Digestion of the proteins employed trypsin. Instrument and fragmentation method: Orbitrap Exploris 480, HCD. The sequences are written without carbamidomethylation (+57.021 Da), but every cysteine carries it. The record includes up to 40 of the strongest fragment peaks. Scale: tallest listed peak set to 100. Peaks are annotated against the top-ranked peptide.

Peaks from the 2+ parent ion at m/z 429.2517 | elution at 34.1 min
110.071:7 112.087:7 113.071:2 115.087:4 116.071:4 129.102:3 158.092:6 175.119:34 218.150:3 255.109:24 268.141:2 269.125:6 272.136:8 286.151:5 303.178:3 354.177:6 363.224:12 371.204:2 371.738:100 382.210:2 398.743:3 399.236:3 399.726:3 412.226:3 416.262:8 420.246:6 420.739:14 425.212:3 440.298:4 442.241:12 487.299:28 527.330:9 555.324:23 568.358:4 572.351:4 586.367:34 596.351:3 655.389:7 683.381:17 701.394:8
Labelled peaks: 175.119 y1, 303.178 y2, 416.262 y3, 487.299 y4, 586.367 y5, 371.738 y6 2+, 272.136 b2, 371.204 b3, 442.241 b4, 555.324 b5, 683.381 b6, 158.092 y1-NH3, 286.151 y2-NH3, 399.236 y3-NH3, 363.224 y6-NH3 2+, 255.109 b2-NH3, 354.177 b3-NH3, 425.212 b4-NH3, 527.330 a5, 655.389 a6, 420.246 precursor-H2O 2+, 420.739 precursor-NH3 2+, 440.298 int RVAL, 112.087 imm. R-NH3
Match: DRVALQR
Confidence: very high
Mods: none
Monoisotopic mass: 856.4879 Da
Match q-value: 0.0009